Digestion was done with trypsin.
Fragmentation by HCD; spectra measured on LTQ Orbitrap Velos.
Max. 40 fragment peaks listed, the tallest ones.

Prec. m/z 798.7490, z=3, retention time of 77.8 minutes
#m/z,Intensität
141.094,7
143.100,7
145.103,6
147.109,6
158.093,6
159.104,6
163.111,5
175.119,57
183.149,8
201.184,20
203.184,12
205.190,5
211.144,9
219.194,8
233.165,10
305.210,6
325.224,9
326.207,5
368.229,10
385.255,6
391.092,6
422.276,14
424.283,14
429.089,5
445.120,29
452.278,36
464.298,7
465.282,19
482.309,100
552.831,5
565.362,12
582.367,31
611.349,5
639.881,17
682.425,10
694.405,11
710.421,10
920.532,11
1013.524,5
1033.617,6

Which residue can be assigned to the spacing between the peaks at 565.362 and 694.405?
Subtraction gives 129.043, which matches the residue mass of glutamate (E) (129.043).

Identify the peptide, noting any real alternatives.
[+304.2054]-FLEM[+15.9949]C[+57.0215]DDLLARVEPPLR - secure

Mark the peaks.
mz,ion
482.309,y4
175.119,y1
452.278,b1
582.367,y10++
465.282,y4-NH3
639.881,y11++
424.283,a1
565.362,b2
920.532,y8-NH3
694.405,b3
368.229,y3-NH3
710.421,y6
211.144,int. PL
183.149,int. PL-CO
464.298,y4-H2O
1033.617,y9-NH3
391.092,int. C[+57.0215]DD
305.210,whole tag
385.255,y3
158.093,y1-NH3
611.349,y5

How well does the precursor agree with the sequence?
The mass error is -5.8 ppm, as the calculated m/z is 798.7536.

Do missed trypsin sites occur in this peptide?
1 left uncut: after R11.

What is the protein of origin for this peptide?
Heat shock 70 kDa protein 4 (Hspa4, O88600, Rattus norvegicus), residues 306 to 322.